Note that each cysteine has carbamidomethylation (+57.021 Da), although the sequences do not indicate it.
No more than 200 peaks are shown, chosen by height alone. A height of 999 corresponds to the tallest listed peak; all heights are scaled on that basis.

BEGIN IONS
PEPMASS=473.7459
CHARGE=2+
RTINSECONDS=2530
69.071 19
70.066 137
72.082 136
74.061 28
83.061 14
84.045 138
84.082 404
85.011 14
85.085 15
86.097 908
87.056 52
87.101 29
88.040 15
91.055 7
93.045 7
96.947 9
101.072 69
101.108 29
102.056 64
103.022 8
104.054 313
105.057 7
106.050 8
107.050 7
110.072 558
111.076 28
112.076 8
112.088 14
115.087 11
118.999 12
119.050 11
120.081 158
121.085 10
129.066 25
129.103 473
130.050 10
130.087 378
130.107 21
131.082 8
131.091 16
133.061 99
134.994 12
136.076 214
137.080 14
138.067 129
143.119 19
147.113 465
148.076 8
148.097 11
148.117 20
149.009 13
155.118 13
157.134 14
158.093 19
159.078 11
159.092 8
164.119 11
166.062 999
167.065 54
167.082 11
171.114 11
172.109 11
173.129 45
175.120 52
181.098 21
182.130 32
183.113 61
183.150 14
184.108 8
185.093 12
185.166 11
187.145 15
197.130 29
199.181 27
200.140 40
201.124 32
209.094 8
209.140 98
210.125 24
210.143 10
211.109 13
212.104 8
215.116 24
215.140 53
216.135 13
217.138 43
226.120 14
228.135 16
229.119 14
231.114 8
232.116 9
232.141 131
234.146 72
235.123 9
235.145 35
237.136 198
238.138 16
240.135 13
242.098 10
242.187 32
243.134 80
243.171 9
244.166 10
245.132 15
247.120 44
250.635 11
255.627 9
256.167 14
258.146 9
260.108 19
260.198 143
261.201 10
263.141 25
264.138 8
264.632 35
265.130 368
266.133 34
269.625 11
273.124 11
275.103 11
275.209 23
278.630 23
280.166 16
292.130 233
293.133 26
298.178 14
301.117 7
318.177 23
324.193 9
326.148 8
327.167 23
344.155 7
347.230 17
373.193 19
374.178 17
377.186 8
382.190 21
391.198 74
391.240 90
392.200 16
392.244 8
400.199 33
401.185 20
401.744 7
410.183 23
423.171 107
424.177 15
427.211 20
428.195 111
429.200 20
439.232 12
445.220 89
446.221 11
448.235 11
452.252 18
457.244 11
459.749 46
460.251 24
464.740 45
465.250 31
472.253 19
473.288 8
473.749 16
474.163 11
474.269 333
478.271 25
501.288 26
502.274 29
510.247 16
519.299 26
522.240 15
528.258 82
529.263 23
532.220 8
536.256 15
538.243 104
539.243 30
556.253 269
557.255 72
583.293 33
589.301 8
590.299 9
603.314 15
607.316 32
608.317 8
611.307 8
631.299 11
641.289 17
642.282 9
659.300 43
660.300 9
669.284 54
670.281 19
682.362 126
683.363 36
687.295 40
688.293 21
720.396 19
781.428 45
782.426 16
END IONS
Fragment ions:
y1	147.113
y2	260.198
y3	391.240
y4	519.299
y5	682.362
y6	781.428
b1	166.062
b2	265.130
b3	428.195
b4	556.253
b4(2+)	278.630
b5	687.295
b5(2+)	344.155
y1-H2O	129.103
y1-NH3	130.087
y2-H2O	242.187
y2-NH3	243.171
y4-H2O	501.288
y4-NH3	502.274
b2-H2O	247.120
b3-H2O	410.183
b4-H2O	538.243
b4-H2O(2+)	269.625
b5-H2O	669.284
a1	138.067
a2	237.136
a3	400.199
a4	528.258
a5	659.300
parent-H2O(2+)	464.740
parent(2+)	473.749
internal ML-CO	217.138
internal VY-CO	235.145
internal ML	245.132
internal QM	260.108
internal VY	263.141
internal YQ-CO	264.138
internal YQ	292.130
internal QML	373.193
internal VYQ	391.198
internal YQM	423.171
internal VYQM	522.240
internal YQML	536.256
imm V	72.082
imm Q-NH3	84.045
imm K-NH3	84.082
imm L/I	86.097
imm Q	101.072
imm K	101.108
imm M	104.054
imm H	110.072
imm Y	136.076
imm K-NH3+i	85.085
imm L/I+i	87.101
imm M+i	105.057
imm H+i	111.076
y1-H2O+i	130.107
y1-NH3+i	131.091
imm Y+i	137.080
y1+i	148.117
b1+i	167.065
a2+i	238.138
y2+i	261.201
b2+i	266.133
internal YQ+i	293.133
internal VYQ+i	392.200
y3+i	392.244
internal YQM+i	424.177
b3+i	429.200
a4+i	529.263
b4-H2O+i	539.243
b4+i	557.255
a5+i	660.300
b5-H2O+i	670.281
y5+i	683.363
b5+i	688.293
y6+i	782.426
Interpretation: [+27.9949]-HVYQMLK, 90%
Precursor error: +3.2 ppm
Matched intensity: 73%
Neutral mass: 945.477 Da
Residues the ladder does not order: none

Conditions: Species listed for the study: Candidatus Kuenenia stuttgartensis and Candidatus Brocadia sapporoensis. Experimental condition: material: enrichment culture biomass. The peptides come from proteins digested with trypsin. For these measurements the instrument was Q Exactive and fragmentation was done by HCD.